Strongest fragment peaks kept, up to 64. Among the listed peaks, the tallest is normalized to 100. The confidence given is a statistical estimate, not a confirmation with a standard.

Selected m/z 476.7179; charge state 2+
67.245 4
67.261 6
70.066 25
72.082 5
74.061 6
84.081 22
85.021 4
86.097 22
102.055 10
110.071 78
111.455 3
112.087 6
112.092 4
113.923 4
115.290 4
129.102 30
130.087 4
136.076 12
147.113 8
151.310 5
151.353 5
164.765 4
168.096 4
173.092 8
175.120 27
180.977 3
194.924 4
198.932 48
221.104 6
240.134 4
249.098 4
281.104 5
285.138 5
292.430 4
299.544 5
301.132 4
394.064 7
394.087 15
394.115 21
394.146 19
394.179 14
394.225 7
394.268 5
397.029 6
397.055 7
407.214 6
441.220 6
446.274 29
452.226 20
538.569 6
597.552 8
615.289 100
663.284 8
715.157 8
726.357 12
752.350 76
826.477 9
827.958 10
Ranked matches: {"AEHYNYR": 0.85, "something unlisted": 0.15}
PTMs: none
Elemental formula: C42H57N13O13
Precursor mass error: +1.4 ppm
Share of listed intensity explained: 43%
Bond coverage: 4 of 6
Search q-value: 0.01
Neutral mass: 951.421 Da
Order not shown by the fragments: A1-E2, N5-Y6
Fragment ions:
67.245 4 ?
67.261 6 ?
70.066 25 ?
72.082 5 ?
74.061 6 ?
84.081 22 ?
85.021 4 ?
86.097 22 ?
102.055 10 immonium E
110.071 78 immonium H
111.455 3 ?
112.087 6 immonium R-NH3
112.092 4 ?
113.923 4 ?
115.290 4 ?
129.102 30 ?
130.087 4 ?
136.076 12 immonium Y
147.113 8 ?
151.310 5 ?
151.353 5 ?
164.765 4 ?
168.096 4 ?
173.092 8 a2
175.120 27 y1
180.977 3 ?
194.924 4 ?
198.932 48 ?
221.104 6 ?
240.134 4 ?
249.098 4 ?
281.104 5 ?
285.138 5 ?
292.430 4 ?
299.544 5 ?
301.132 4 HY internal
394.064 7 ?
394.087 15 ?
394.115 21 ?
394.146 19 ?
394.179 14 ?
394.225 7 ?
394.268 5 ?
397.029 6 ?
397.055 7 ?
407.214 6 ?
441.220 6 ?
446.274 29 ?
452.226 20 y3
538.569 6 ?
597.552 8 ?
615.289 100 y4
663.284 8 ?
715.157 8 ?
726.357 12 ?
752.350 76 y5
826.477 9 ?
827.958 10 ?

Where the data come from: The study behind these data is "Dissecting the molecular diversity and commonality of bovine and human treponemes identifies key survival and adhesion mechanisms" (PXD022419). Proteolysis: trypsin. Spectra from Q Exactive.